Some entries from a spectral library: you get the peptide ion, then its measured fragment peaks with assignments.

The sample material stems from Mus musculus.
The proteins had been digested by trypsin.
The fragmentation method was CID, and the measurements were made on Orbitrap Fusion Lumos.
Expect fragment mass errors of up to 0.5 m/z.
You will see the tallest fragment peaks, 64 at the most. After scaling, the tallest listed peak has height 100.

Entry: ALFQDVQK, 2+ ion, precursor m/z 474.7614
147.05 4 y1
157.09 18 a2
175.10 3
183.07 4
185.04 28 b2
186.07 3
201.10 6
211.10 5
246.10 58
247.13 6
258.18 2 y2-NH3
275.20 4 y2
276.11 4
287.11 6
332.05 10 b3
340.14 5
346.17 2
361.16 4
374.30 11 y3
382.86 66 y6 2+
403.42 3
409.37 5
417.50 3
418.33 97
419.28 4
439.30 11 y7 2+
441.19 3
442.27 3 b4-H2O
456.26 4
457.29 9
460.22 8 b4
463.20 7
465.52 30 p-H2O 2+
466.31 19
468.51 6
489.25 11 y4
490.24 4 y4 isotope
508.24 7
560.29 2
584.40 2
590.26 6
609.29 13
610.25 3
617.28 26 y5
618.26 7 y5 isotope
638.06 2
655.36 3
674.32 4 b6
703.33 47
704.29 16
705.16 3
721.30 3
736.41 3
738.37 20
739.33 7
747.44 12 y6-NH3
748.48 7 y6-NH3 isotope
764.39 100 y6
765.36 45 y6 isotope
766.37 4
802.38 15 b7
803.42 7 b7 isotope
835.37 7
836.31 3
Confidence in the match: 0.99